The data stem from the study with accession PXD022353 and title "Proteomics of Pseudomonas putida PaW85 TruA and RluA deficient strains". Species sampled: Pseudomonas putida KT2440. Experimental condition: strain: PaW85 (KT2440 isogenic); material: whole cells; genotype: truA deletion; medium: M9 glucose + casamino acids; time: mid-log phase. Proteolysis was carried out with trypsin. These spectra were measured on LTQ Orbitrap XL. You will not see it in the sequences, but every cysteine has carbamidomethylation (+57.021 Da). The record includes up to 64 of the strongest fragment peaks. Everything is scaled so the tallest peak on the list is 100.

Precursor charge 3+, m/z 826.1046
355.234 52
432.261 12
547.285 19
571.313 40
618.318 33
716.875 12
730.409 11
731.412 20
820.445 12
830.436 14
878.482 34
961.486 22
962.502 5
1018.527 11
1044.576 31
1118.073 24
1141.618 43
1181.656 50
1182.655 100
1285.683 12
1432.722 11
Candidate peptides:
1) KLAEIFDGGIFGSPDAKEEIIAR: 90%
Modifications: none
Elemental formula: C112H178N28O35
Error: -3.6 ppm
Share of listed intensity explained: 37%
Cleavages seen: 8 of 22
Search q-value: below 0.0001
From protein: phosphoglycolate phosphatase (PP_1789, Q88LY7)
Residues: 136-158
Organism: Pseudomonas putida
Peak identities: y10++ at 571.313 | b14++ at 716.875 | y6 at 730.409 | y16++ at 830.436 | y18++ at 961.486 | b10 at 1044.576 | y21++ at 1118.073 | y10 at 1141.618 | y12 at 1285.683